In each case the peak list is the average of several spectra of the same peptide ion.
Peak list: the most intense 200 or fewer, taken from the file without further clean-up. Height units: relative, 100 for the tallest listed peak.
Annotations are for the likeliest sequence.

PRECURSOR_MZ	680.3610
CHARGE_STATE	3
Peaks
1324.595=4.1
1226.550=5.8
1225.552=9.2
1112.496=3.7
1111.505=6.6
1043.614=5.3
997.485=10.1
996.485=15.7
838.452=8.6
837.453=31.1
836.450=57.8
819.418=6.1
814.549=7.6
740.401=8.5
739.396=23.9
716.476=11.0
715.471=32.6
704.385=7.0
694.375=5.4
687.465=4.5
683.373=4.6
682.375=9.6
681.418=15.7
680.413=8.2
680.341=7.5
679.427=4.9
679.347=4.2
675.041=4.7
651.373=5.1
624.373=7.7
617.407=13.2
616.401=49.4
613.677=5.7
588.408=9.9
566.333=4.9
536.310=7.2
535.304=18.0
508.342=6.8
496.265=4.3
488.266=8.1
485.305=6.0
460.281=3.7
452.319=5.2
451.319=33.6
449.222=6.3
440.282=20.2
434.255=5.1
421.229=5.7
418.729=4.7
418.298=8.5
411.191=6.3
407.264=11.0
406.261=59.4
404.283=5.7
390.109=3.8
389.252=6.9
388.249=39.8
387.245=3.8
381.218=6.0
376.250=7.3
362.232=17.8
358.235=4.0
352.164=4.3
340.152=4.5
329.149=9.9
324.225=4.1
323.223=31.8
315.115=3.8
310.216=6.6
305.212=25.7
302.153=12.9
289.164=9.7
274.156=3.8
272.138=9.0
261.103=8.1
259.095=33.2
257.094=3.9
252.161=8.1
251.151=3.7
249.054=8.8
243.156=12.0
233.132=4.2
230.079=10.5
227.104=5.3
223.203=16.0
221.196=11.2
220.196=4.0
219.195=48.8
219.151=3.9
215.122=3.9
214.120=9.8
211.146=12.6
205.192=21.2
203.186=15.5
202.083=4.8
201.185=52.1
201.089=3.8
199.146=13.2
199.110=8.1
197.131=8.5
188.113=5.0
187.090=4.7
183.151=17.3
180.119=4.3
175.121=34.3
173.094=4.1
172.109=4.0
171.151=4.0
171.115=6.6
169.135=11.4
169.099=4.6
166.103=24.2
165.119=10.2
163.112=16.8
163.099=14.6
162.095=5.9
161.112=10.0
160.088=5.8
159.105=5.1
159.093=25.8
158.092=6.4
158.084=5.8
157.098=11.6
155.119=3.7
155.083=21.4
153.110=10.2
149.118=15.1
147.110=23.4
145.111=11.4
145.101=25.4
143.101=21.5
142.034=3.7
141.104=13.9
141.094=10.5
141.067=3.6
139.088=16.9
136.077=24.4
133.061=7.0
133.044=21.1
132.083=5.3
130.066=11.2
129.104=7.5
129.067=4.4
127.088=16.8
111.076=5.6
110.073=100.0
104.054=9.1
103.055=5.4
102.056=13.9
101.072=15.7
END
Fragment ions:
y(1)	175.121
y(2)	289.164
y(4)	535.304
y(5)	682.375
y(6)	739.396
y(7)	836.450
y(7)^2	418.729
y(8)	996.485
y(9)	1111.505
y(10)	1225.552
b(1)	406.261
b(3)	616.401
b(4)	715.471
b(5)	814.549
b(7)	1043.614
y(1)-NH3	158.092
y(2)-NH3	272.138
y(7)-NH3	819.418
b(2)-H2O	485.305
a(3)	588.408
internal-PGF	302.153
internal-PIV	310.216
internal-C(+57.02)PG	315.115
internal-VND	329.149
internal-GFF	352.164
internal-NDC(+57.02)	390.109
internal-PGFF	449.222
Imm-C(cam)	133.044
cleaved tag	305.212
b(1) M+1	407.264
y(4) M+1	536.310
b(3) M+1	617.407
y(5) M+1	683.373
b(4) M+1	716.476
y(6) M+1	740.401
y(7) M+1	837.453
y(7) M+2	838.452
y(8) M+1	997.485
y(9) M+1	1112.496
y(10) M+1	1226.550
Match: (+304.21)-TPIVVNDC(+57.02)PGFFVNR
Conf.: very strong, 99%
Competing matches: none close
Formula: C85[13C]7H143N24[15N]O25S
Calculated mass: 2038.0613 Da
Cleavages seen: 12 of 14
Source protein: Fatty acid oxidation complex subunit alpha (fadB, P21177)
Residues: 487-501

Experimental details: Species sampled: Escherichia coli. Fragmentation technique: HCD.